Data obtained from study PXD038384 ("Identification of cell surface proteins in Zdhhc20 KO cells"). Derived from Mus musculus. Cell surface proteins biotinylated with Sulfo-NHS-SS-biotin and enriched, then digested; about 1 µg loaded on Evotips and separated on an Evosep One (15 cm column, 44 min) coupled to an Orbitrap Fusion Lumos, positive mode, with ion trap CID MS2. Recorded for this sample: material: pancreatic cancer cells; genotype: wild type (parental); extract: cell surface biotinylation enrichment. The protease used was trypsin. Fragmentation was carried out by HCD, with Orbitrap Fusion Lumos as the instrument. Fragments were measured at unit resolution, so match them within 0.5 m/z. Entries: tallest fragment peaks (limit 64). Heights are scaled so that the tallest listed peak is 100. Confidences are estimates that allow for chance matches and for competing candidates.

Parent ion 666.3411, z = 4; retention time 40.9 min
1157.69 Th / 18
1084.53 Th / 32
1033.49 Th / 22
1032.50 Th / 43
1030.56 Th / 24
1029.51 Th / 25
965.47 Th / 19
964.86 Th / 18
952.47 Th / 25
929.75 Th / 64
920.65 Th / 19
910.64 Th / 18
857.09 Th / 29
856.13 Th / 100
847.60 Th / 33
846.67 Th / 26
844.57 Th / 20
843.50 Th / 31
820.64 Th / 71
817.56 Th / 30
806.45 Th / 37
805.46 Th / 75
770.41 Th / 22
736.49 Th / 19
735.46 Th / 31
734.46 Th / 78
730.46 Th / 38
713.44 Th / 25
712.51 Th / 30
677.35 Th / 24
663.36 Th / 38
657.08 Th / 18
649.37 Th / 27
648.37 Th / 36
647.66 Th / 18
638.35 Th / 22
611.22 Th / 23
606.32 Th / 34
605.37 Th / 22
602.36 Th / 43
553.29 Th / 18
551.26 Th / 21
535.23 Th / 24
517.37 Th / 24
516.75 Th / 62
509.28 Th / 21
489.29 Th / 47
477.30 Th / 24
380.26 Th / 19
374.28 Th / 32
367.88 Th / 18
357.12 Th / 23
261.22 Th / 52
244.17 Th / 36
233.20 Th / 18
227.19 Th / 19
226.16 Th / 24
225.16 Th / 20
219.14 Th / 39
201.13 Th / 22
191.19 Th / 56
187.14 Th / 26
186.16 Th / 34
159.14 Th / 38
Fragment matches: 159.14 is imm W; 226.16 is b2; 261.22 is y2; 367.88 is b7++; 374.28 is y3; 380.26 is b4; 477.30 is b5; 489.29 is y4; 602.36 is y5; 663.36 is b6; 712.51 is y11++; 730.46 is y6; 734.46 is b7; 735.46 is b7 13C; 805.46 is b8; 806.45 is b8 13C; 817.56 is b15++; 820.64 is y13++; 843.50 is y7; 844.57 is y7 13C; 856.13 is y14++; 910.64 is b16++; 920.65 is y15-H2O++; 929.75 is y15++; 952.47 is b9; 965.47 is y16++; 1029.51 is y8; 1157.69 is y9
Peptide: KPGPPWAAFATDEHQWLQIDLNK
ID confidence: 99%
Chemical formula: C124H180N32O34 | Theoretical neutral mass: 2661.3340 Da | Explained intensity: 52% | Bonds covered: 17 of 22 | Observed mass: 2661.335 Da